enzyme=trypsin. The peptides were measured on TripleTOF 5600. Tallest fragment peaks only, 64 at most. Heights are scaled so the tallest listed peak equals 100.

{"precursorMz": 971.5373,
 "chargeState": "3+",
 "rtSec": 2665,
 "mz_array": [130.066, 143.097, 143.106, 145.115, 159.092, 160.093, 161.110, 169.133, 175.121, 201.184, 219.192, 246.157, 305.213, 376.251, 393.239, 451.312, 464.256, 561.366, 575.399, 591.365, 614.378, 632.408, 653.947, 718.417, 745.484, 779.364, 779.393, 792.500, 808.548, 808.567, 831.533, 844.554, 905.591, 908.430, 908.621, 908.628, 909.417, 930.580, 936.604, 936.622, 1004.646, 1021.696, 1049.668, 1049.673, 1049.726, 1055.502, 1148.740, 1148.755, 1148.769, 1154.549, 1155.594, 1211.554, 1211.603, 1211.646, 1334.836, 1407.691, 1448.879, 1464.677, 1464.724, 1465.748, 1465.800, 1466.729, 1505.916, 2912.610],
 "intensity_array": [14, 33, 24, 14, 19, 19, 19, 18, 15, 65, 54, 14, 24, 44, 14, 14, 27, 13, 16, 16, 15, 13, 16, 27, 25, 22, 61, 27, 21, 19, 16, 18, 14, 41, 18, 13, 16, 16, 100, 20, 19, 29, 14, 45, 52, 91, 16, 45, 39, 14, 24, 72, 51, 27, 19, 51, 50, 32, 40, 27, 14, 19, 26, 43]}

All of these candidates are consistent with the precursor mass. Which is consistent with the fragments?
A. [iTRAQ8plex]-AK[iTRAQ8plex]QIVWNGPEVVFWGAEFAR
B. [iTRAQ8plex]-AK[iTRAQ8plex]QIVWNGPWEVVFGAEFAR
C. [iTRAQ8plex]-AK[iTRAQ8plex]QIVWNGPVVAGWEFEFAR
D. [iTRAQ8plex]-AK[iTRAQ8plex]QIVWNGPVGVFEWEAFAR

[iTRAQ8plex]-AK[iTRAQ8plex]QIVWNGPVGVFEWEAFAR (D).

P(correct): 0.99
Ions assigned: y_1 175.12, y_2 246.16, y_4 464.26, y_6 779.39, y_7 908.43, y_8 1055.50, y_9 1154.55, y_10 1211.60, y_12 1407.69, y_13 1464.72, b_1 376.25, b_2 808.55, b_3 936.60, b_4 1049.67, b_5 1148.76, b_6 1334.84, b_7 1448.88, b_8 1505.92, a_3 908.62, a_4 1021.70, precursor 2912.61, internal-K[iTRAQ8plex]Q 561.37, immonium W 159.09, tag ion 305.21